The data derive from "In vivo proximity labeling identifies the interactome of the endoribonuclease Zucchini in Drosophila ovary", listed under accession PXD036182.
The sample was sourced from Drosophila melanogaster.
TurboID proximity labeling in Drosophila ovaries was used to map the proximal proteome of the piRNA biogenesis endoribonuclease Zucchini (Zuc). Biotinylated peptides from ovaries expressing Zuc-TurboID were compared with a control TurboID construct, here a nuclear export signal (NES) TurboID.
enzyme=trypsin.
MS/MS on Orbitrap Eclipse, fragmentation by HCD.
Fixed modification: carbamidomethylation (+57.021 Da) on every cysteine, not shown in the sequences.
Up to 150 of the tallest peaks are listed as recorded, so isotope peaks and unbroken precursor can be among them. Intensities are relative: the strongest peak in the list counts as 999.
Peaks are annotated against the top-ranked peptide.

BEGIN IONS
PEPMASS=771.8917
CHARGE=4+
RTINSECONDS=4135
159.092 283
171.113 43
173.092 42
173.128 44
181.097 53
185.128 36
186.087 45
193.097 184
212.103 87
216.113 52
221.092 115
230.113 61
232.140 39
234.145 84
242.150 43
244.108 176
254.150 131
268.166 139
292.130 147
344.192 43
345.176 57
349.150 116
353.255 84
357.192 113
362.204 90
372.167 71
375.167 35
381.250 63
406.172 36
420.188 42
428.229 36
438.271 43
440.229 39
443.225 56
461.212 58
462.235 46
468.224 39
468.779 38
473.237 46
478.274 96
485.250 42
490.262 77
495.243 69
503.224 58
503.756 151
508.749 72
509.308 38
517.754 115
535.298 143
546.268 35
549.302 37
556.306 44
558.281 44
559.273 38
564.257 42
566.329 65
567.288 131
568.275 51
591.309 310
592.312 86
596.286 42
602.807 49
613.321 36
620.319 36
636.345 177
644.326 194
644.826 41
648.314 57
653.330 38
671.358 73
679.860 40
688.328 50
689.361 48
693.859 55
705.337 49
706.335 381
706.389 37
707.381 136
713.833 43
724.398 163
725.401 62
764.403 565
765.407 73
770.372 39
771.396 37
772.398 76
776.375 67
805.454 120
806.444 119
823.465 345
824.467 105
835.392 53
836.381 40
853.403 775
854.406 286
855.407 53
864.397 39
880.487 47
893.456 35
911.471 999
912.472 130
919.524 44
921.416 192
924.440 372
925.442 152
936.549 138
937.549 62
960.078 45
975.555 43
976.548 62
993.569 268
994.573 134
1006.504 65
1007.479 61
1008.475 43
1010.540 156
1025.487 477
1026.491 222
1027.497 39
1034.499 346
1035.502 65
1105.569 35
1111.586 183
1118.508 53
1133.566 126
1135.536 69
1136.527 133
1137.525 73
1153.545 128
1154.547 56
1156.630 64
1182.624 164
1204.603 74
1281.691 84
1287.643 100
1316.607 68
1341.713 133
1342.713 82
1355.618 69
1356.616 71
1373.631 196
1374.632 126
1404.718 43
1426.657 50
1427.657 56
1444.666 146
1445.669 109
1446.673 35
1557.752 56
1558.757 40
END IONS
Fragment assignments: 234.15 -> y2, 362.20 -> y3, 490.26 -> y4, 591.31 -> y5, 706.34 -> y6, 853.40 -> y7, 924.44 -> y8, 1025.49 -> y9, 1153.55 -> y10, 1316.61 -> y11, 1373.63 -> y12, 1444.67 -> y13, 1557.75 -> y14, 268.17 -> b3, 381.25 -> b4, 566.33 -> b6, 724.40 -> b8, 823.47 -> b9, 936.55 -> b10, 993.57 -> b11, 1156.63 -> b12, 1341.71 -> b14, 344.19 -> y3-H2O, 345.18 -> y3-NH3, 173.09 -> y3-NH3 2+, 473.24 -> y4-NH3, 688.33 -> y6-H2O, 835.39 -> y7-H2O, 836.38 -> y7-NH3, 1007.48 -> y9-H2O, 1135.54 -> y10-H2O, 1136.53 -> y10-NH3, 568.28 -> y10-H2O 2+, 1355.62 -> y12-H2O, 1356.62 -> y12-NH3, 1426.66 -> y13-H2O, 713.83 -> y13-H2O 2+, 549.30 -> b6-NH3, 706.39 -> b8-H2O, 805.45 -> b9-H2O, 806.44 -> b9-NH3, 919.52 -> b10-NH3, 975.56 -> b11-H2O, 976.55 -> b11-NH3, 353.26 -> a4, 171.11 -> internal AV, 185.13 -> internal LA, 186.09 -> internal NA, 193.10 -> internal GY-CO, 212.10 -> internal QT-H2O, 216.11 -> internal GW-CO, 221.09 -> internal GY, 230.11 -> internal QT, 242.15 -> internal LAG, 244.11 -> internal GW, 292.13 -> internal YQ, 349.15 -> internal GYQ, 357.19 -> internal GWL, 372.17 -> internal QGW, 406.17 -> internal GYQG, 420.19 -> internal AGYQ, 428.23 -> internal GWLA, 438.27 -> internal PLIN, 462.24 -> internal LGYQ, 485.25 -> internal QGWL, 509.31 -> internal PLINA, 159.09 -> immonium W, 592.31 -> y5 13C, 725.40 -> b8 13C, 824.47 -> b9 13C, 854.41 -> y7 13C, 855.41 -> y7 13C2, 925.44 -> y8 13C, 937.55 -> b10 13C, 994.57 -> b11 13C, 1008.48 -> y9-H2O 13C, 1026.49 -> y9 13C, 1027.50 -> y9 13C2, 1137.53 -> y10-NH3 13C, 1154.55 -> y10 13C, 1342.71 -> b14 13C, 1374.63 -> y12 13C, 1427.66 -> y13-H2O 13C, 1445.67 -> y13 13C, 1446.67 -> y13 13C2, 1558.76 -> y14 13C
Interpretation: GPLINASAVLGYQGWLAGYQTAFDTQQSK (0.99)
Modified residues: none | Molecular formula: C140H210N36O43 | Theoretical neutral mass: 3083.5352 Da | Share of listed intensity explained: 60% | Cleavages seen: 22 of 28 | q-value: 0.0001 | From protein: Voltage-dependent anion-selective channel (porin, Q94920) | Protein positions: 134-162